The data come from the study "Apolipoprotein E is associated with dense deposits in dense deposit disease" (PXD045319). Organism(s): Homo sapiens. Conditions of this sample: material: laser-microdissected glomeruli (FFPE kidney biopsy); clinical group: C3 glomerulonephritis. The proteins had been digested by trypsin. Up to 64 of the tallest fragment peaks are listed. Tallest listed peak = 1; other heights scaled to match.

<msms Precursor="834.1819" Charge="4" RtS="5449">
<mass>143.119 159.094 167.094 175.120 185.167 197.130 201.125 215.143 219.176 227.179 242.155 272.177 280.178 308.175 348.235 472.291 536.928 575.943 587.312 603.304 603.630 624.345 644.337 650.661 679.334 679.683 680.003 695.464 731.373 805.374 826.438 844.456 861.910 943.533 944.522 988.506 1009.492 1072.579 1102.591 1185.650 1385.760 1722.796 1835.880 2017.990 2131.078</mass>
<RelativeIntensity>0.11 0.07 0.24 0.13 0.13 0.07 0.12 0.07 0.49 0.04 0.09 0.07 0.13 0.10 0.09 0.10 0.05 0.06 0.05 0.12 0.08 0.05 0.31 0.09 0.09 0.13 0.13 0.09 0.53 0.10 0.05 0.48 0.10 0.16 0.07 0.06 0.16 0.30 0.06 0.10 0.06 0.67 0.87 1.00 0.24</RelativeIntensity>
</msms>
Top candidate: [+57.0215]-HISDLYEDLRDGHNLISLLEVLSGDSLPR (prob. 40%); or H[+57.0215]ISDLYEDLRDGHNLISLLEVLSGDSLPR (prob. 25%)
Positional isomers that this scan does not fully resolve.
Peak assignments (first sequence): a1 at 167.09; y1 at 175.12; internal IS at 201.13; internal LI at 227.18; y2 at 272.18; a2 at 280.18; b2 at 308.18; y4 at 472.29; b13^3 at 536.93; y5 at 587.31; y6 at 644.34; b17^3 at 679.33; y7 at 731.37; y8-H2O at 826.44; y8 at 844.46; b14^2 at 861.91; y9 at 943.53; b17-H2O^2 at 1009.49; y10 at 1072.58; y11 at 1185.65; y13 at 1385.76; b14 at 1722.80; b15 at 1835.88; b17-H2O at 2017.99; b18-H2O at 2131.08